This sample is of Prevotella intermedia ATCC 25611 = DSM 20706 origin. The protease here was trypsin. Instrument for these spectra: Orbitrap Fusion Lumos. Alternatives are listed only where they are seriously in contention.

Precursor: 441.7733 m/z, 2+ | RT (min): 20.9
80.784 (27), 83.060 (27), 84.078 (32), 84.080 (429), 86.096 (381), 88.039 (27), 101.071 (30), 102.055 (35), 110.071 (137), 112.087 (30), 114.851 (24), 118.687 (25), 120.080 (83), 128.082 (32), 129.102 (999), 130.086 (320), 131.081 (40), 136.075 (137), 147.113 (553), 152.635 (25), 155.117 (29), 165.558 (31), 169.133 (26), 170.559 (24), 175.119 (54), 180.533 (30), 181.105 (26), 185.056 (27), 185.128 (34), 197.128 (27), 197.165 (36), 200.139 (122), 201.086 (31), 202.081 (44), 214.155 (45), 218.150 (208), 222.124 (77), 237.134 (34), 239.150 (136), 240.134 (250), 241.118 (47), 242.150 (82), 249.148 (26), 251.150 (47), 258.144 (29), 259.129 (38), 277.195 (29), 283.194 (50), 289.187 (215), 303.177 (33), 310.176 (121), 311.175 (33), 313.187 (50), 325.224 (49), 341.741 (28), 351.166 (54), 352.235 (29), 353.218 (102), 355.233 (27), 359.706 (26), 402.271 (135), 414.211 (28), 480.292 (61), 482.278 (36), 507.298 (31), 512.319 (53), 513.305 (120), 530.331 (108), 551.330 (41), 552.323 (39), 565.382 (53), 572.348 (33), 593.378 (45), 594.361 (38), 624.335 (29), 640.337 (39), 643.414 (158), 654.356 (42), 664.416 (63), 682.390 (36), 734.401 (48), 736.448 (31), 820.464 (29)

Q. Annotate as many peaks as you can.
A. 129.102 = y1-H2O, 147.113 = y1, 84.080 = immonium K-NH3, 86.096 = immonium L/I, 130.086 = y1-NH3, 240.134 = b2, 289.187 = y3, 218.150 = y2, 643.414 = y6, 402.271 = y4, 200.139 = y2-H2O, 513.305 = y5-NH3, 530.331 = y5, 353.218 = b3, 222.124 = b2-H2O, 313.187 = int QIA, 325.224 = a3, 594.361 = b5, 101.071 = immonium Q, 355.233 = int IQI

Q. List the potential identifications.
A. (pyro)-QKIQIAAK
Match confidence: 0.99